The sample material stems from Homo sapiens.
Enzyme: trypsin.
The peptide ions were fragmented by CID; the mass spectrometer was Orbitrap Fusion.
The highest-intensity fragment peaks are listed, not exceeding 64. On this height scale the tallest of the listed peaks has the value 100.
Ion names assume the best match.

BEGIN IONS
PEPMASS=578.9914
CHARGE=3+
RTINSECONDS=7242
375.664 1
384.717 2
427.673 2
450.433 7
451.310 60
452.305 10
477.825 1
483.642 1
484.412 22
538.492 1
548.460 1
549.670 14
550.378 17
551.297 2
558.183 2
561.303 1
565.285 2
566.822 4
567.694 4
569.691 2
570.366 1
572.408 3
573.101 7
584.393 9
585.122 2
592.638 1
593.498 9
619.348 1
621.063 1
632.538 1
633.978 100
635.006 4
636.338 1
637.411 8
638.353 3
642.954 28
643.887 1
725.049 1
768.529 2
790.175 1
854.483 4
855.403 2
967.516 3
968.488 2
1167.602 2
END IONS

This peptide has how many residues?
The peptide is 9 residues long.

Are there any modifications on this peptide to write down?
Yes, the peptide is modified: a TMTpro tag on the N-terminus and a TMTpro tag on K9.

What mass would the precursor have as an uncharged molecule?
From (m/z − 1.00728) × 3 we get 1733.952 Da.

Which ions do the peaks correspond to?
* 451.310 = y1+
* 550.378 = y2+
* 561.303 = y7-NH3++
* 637.411 = y3+
* 967.516 = b5+
* 1167.602 = b7-H2O+

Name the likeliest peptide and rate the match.
(tmtpro)-EYQELMSVK(tmtpro)
Match probability: 0.99

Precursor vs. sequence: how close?
With a calculated m/z of 578.9912, the error comes to +0.3 ppm.

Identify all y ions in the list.
y1, y2 and y3.

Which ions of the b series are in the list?
b5.

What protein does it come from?
Keratin, type II cytoskeletal 7 (KRT7, P08729), residues 374 to 382; number of other genes with the same peptide: 1.